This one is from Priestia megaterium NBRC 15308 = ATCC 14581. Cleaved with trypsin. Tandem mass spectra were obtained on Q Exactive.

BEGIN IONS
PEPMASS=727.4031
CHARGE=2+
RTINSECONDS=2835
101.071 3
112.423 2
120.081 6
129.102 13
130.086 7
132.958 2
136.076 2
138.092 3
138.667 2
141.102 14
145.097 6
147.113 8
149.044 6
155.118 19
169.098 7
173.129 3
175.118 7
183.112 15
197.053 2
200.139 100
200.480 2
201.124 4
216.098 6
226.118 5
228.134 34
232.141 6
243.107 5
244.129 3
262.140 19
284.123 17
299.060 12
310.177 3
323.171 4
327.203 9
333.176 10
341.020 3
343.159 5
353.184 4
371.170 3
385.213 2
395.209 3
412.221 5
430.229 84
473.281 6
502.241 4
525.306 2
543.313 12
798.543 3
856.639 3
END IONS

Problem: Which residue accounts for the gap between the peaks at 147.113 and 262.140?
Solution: With a residue mass of 115.027, aspartate (D) matches the gap of 115.027.

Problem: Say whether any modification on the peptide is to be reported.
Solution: None to report.

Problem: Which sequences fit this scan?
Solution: NIVTNQQILPADK - 99%

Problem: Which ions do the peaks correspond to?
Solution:
- imm(Q), 101.07
- y_1-H2O, 129.10
- y_1-NH3, 130.09
- PA-CO internal, 141.10
- y_1, 147.11
- PA internal, 169.10
- VT-CO internal, 173.13
- VT-H2O internal, 183.11
- a_2, 200.14
- VT internal, 201.12
- TN internal, 216.10
- b_2, 228.13
- NQ internal, 243.11
- y_2-H2O, 244.13
- y_2, 262.14
- PAD internal, 284.12
- b_3-NH3, 310.18
- b_3, 327.20
- y_3, 333.18
- NQQ internal, 371.17
- y_4-H2O, 412.22
- y_4, 430.23
- y_5-H2O, 525.31
- y_5, 543.31

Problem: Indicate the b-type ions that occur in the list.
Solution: b2 and b3.

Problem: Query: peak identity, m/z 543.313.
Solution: m/z 543.313 represents y_5, namely the last 5 residues (LPADK), charge 1+.

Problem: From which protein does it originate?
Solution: Drug resistance MFS transporter, drug:H+ antiporter-2 family protein (BG04_5189, A0A0B6AIP6), residues 429 to 441.

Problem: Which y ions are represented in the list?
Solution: y1, y2, y3, y4 and y5.